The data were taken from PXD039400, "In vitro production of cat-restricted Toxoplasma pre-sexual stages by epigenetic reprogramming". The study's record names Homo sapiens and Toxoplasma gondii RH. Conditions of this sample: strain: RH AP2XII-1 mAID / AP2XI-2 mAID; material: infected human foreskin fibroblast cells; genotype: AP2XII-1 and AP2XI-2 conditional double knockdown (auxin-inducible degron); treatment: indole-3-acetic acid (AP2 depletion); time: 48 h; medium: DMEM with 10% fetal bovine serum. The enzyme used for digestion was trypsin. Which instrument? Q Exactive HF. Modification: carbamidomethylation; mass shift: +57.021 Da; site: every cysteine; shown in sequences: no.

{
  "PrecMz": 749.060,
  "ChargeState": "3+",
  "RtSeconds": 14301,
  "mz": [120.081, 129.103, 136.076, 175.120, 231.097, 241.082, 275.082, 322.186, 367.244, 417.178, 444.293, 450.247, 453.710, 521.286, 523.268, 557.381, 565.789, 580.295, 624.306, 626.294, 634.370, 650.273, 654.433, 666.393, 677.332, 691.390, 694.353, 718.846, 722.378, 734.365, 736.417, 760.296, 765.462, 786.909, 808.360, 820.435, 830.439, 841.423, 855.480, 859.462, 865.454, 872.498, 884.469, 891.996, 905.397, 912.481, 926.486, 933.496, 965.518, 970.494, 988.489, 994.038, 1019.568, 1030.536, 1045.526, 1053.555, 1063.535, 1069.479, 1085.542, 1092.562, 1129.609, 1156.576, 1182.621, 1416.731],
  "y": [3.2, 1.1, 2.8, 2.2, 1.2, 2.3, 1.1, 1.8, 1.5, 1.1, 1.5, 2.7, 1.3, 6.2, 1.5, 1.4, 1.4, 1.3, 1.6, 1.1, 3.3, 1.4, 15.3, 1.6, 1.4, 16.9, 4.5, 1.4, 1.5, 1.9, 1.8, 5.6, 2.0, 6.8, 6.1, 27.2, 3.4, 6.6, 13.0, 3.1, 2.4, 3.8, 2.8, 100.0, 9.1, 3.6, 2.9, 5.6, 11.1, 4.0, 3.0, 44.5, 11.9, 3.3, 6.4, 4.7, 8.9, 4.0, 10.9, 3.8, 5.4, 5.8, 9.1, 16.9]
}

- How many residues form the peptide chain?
  Length: 18 residues.

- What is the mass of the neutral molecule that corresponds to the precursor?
  Take the m/z, subtract 1.00728, multiply what remains by 3, and you get 2244.158 Da.

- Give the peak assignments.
  - y14++, 891.996
- y16++, 994.038
- y11, 1416.731
- y6, 654.433
- y7-NH3, 855.480
- y8, 1019.568
- y15++, 965.518
- y9, 1182.621
- b9, 1063.535
- b9-H2O, 1045.526
- y7, 872.498
- F immonium, 120.081
- b8, 926.486
- Y immonium, 136.076
- b2-H2O, 241.082
- y1, 175.120
- y4, 444.293
- b9-H2O++, 523.268
- int(PIR), 367.244
- y5, 557.381
- a2, 231.097

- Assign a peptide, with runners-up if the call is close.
  1. EEGFPIRPHYFW(+31.99)PLLVGR [fairly high]

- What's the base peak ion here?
  m/z 891.996 represents y14++, namely the last 14 residues (PIRPHYFWPLLVGR), charge 2+.

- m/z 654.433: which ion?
  It is y6 at m/z 654.433: the last 6 residues (PLLVGR), charge 1+.

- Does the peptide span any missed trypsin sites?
  The peptide contains none.